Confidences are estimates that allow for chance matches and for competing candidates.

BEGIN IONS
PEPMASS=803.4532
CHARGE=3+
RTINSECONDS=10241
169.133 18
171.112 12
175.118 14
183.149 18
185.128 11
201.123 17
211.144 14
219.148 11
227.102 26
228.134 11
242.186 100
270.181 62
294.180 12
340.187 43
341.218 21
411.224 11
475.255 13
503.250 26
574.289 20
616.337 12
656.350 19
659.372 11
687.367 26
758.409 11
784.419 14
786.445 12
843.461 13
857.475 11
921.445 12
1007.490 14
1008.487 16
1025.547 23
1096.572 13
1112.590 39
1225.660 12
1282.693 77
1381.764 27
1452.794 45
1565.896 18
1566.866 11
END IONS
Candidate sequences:
* (cam)-IVAPELYIAVGISGAIQHLAGMK, probability 0.85
Mods: carbamidomethylation on the N-terminus
Formula: C110H182N28O30S
Precursor error: +3.3 ppm
Intensity explained: 74%
Species: Mus musculus
Order taken from the database: P4-Y7, G14-I16, H18-K23
Assignments:
- 242.186: a2
- 1282.693: y13
- 270.181: b2
- 1452.794: y15
- 340.187: PEL internal
- 1112.590: y11
- 1381.764: y14
- 687.367: PELYIA internal
- 227.102: PE internal
- 503.250: PELY internal
- 1025.547: y10
- 341.218: b3
- 656.350: y6
- 1565.896: y16
- 201.123: IS internal
- 784.419: y7
- 843.461: b7
- 171.112: b1
- 616.337: PELYI internal
- 1225.660: y12
- 185.128: IA internal
- 411.224: APEL internal
- 228.134: AVG internal

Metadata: Sample source (organism): Mus musculus. Experimental condition: genotype: wild type. Protease: trypsin. Fragment spectra were generated by HCD and measured on Q Exactive Plus.